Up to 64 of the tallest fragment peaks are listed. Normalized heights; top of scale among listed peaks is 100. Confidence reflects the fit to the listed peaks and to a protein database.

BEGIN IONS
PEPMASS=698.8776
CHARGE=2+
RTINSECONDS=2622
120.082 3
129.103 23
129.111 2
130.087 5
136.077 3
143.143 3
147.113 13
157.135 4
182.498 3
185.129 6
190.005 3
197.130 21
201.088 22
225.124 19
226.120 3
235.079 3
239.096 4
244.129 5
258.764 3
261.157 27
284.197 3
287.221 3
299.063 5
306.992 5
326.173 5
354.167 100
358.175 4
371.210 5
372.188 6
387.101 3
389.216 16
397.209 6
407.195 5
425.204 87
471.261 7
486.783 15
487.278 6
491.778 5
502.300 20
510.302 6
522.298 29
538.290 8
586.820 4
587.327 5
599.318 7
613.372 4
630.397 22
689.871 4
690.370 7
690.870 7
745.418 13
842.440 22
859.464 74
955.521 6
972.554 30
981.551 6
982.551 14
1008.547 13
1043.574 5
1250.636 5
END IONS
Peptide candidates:
- [-17.0265]-QLEAINDKLQNK: 0.99
Modifications: cyclisation to pyroglutamate on the N-terminus; Molecular formula: C60H101N17O21; Calculated mass: 1395.7358 Da; Matched intensity: 87%; Bonds covered: 10 of 11; Organism: Homo sapiens; Neutral mass: 1395.741 Da; Residues whose order the peaks leave open: Q1-L2
Peak identities:
147.113,y1
261.157,y2
389.216,y3
502.300,y4
630.397,y5
745.418,y6
859.464,y7
972.554,y8
486.783,y8^2
522.298,y9^2
586.820,y10^2
225.124,b2
354.167,b3
425.204,b4
538.290,b5
1008.547,b9
1250.636,b11
129.103,y1-18
130.087,y1-17
244.129,y2-17
372.188,y3-17
613.372,y5-17
842.440,y7-17
955.521,y8-17
407.195,b4-18
197.130,a2
326.173,a3
397.209,a4
689.871,precursor-18^2
690.370,precursor-17^2
157.135,internal AI-28
185.129,internal AI
201.088,internal EA
358.175,internal NDK
471.261,internal INDK
587.327,y10^2 isotope
690.870,precursor-17^2 isotope

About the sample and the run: Source organism: Homo sapiens. Protease: trypsin. Fragmented by HCD.